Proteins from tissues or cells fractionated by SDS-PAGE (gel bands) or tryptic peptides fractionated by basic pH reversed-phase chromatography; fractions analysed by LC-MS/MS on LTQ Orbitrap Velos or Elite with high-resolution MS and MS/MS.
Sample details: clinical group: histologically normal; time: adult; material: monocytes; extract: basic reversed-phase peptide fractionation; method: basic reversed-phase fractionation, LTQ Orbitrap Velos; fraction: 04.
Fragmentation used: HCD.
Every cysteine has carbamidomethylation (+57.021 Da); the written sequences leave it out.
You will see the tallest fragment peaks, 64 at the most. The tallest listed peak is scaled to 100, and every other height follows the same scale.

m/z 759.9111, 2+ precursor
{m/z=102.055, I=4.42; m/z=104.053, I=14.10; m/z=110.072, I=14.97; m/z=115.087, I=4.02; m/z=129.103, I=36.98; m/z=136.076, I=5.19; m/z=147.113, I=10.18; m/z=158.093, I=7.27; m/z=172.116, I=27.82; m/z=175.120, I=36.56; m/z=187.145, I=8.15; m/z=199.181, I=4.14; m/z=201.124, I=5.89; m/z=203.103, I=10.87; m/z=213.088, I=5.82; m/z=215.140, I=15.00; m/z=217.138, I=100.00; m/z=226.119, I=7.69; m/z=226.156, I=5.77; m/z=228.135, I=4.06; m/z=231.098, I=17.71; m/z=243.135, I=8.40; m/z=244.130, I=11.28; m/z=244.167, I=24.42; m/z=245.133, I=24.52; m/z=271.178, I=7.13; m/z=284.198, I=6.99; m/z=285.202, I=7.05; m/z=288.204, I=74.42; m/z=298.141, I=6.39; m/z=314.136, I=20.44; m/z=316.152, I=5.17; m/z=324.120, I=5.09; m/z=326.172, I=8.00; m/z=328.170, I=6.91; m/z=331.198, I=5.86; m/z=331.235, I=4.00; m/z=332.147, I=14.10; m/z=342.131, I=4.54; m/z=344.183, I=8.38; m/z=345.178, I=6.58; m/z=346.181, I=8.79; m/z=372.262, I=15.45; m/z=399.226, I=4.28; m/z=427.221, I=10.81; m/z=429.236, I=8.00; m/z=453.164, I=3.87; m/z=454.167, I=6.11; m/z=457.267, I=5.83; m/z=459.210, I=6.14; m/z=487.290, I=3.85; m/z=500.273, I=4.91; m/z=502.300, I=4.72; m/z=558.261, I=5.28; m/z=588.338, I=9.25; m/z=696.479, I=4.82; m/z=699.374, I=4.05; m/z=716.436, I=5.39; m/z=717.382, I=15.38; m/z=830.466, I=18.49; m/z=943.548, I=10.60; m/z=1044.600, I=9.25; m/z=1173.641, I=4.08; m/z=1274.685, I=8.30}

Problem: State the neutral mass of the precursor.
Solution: M = (m/z − 1.00728) × 2 = 1517.808 Da.

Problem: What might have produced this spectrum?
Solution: MITETIIETDKPK - 99%

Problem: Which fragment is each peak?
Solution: imm E at 102.055, imm M at 104.053, y_1-H2O at 129.103, y_1 at 147.113, a_2 at 217.138, y_2-H2O at 226.156, y_2 at 244.167, b_2 at 245.133, internal-TET-H2O at 314.136, internal-ITE-H2O at 326.172, b_3-H2O at 328.170, internal-TET at 332.147, internal-ITE at 344.183, internal-TDK at 345.178, b_3 at 346.181, y_3 at 372.262, internal-ETII at 457.267, internal-IETD at 459.210, y_4 at 487.290, b_5-H2O at 558.261, y_5 at 588.338, y_6-H2O at 699.374, y_6 at 717.382, y_7 at 830.466, y_8 at 943.548, y_9 at 1044.600, y_10 at 1173.641, y_11 at 1274.685

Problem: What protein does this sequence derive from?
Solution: Coatomer subunit delta (ARCN1, P48444), residues 199 to 211.

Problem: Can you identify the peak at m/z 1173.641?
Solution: You are looking at y_10 at m/z 1173.641, which corresponds to the last 10 residues (ETIIETDKPK), charge 1+.